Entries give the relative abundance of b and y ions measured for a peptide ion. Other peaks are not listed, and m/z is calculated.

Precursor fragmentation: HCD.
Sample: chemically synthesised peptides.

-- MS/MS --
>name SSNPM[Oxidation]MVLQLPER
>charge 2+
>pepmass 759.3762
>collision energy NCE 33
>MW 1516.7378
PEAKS
175.071=4.0 [b2]
175.119=15.0 [y1]
289.114=3.0 [b3]
304.162=2.0 [y2]
386.167=3.0 [b4]
401.214=58.0 [y3]
514.298=30.0 [y4]
533.202=4.0 [b5]
566.796=4.0 [y9^2]
615.323=100.0 [y10^2]
642.357=34.0 [y5]
664.243=3.0 [b6]
672.344=2.0 [y11^2]
755.441=73.0 [y6]
763.311=6.0 [b7]
854.509=44.0 [y7]
876.395=3.0 [b8]
985.550=60.0 [y8]
1004.454=1.0 [b9]
1132.585=10.0 [y9]
1229.638=17.0 [y10]

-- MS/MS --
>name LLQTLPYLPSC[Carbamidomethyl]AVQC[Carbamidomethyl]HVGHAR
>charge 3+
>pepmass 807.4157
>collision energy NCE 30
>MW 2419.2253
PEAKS
175.119=5.0 [y1]
227.175=4.0 [b2]
246.156=1.0 [y2]
355.234=6.0 [b3]
440.236=9.0 [y4]
456.282=9.0 [b4]
539.305=1.0 [y5]
569.366=3.0 [b5]
676.364=3.0 [y6]
739.841=58.0 [y13^2]
796.383=21.0 [y14^2]
836.394=4.0 [y7]
877.914=7.0 [y15^2]
926.441=100.0 [y16^2]
964.453=7.0 [y8]
982.983=8.0 [y17^2]
1033.507=4.0 [y18^2]
1063.521=3.0 [y9]
1134.558=4.0 [y10]
1294.589=1.0 [y11]
1381.621=1.0 [y12]
1478.674=18.0 [y13]

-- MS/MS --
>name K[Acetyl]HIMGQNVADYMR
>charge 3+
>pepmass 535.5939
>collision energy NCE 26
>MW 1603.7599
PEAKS
175.119=4.0 [y1]
306.159=3.0 [y2]
308.172=6.0 [b2]
369.192=6.0 [b6^2]
421.256=12.0 [b3]
426.213=20.0 [b7^2]
469.223=18.0 [y3]
475.747=11.0 [b8^2]
552.296=11.0 [b4]
584.250=36.0 [y4]
609.318=5.0 [b5]
655.287=100.0 [y5]
737.376=18.0 [b6]
754.355=8.0 [y6]
851.419=44.0 [b7]
868.398=6.0 [y7]
950.488=2.0 [b8]

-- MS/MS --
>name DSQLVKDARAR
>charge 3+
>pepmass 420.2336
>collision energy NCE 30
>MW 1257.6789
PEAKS
175.119=2.0 [y1]
203.066=6.0 [b2]
237.151=100.0 [y4^2]
246.156=2.0 [y2]
294.664=3.0 [y5^2]
331.125=6.0 [b3]
358.712=11.0 [y6^2]
408.246=34.0 [y7^2]
444.209=5.0 [b4]
464.788=56.0 [y8^2]
473.294=4.0 [y4]
528.817=23.0 [y9^2]
543.277=2.0 [b5]
572.333=4.0 [y10^2]
588.321=2.0 [y5]
671.372=3.0 [b6]
786.399=7.0 [b7]

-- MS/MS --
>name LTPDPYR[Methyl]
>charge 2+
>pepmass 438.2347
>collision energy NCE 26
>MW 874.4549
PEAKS
189.135=2.0 [y1]
215.139=24.0 [b2]
331.169=100.0 [y5^2]
381.693=6.0 [y6^2]
449.251=77.0 [y3]
564.278=12.0 [y4]
661.330=65.0 [y5]
762.378=2.0 [y6]

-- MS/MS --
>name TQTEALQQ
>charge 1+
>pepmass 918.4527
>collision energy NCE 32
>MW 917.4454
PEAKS
147.076=13.0 [y1]
230.114=100.0 [b2]
275.135=42.0 [y2]
331.161=34.0 [b3]
388.219=13.0 [y3]
460.204=37.0 [b4]
531.241=61.0 [b5]
644.325=27.0 [b6]

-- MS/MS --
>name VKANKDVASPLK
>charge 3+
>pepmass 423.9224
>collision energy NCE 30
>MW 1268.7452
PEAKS
147.113=32.0 [y1]
179.128=4.0 [y3^2]
222.644=5.0 [y4^2]
228.171=17.0 [b2]
258.163=2.0 [y5^2]
260.197=12.0 [y2]
271.176=4.0 [b5^2]
299.208=5.0 [b3]
307.697=3.0 [y6^2]
328.690=9.0 [b6^2]
357.250=91.0 [y3]
378.224=3.0 [b7^2]
413.251=3.0 [b4]
413.743=1.0 [b8^2]
429.258=2.0 [y8^2]
444.282=69.0 [y4]
486.280=4.0 [y9^2]
505.785=1.0 [b10^2]
515.319=100.0 [y5]
521.798=9.0 [y10^2]
541.346=5.0 [b5]
585.846=43.0 [y11^2]
614.387=22.0 [y6]
656.373=37.0 [b6]
729.414=36.0 [y7]
755.441=9.0 [b7]
826.478=3.0 [b8]
857.509=2.0 [y8]
913.510=2.0 [b9]
1042.589=1.0 [y10]

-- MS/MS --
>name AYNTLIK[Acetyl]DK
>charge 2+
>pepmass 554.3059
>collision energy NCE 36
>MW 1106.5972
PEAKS
147.113=8.0 [y1]
235.108=32.0 [b2]
262.140=25.0 [y2]
349.151=7.0 [b3]
432.245=100.0 [y3]
450.198=5.0 [b4]
545.329=76.0 [y4]
658.413=38.0 [y5]
759.461=34.0 [y6]
873.504=48.0 [y7]
1036.567=2.0 [y8]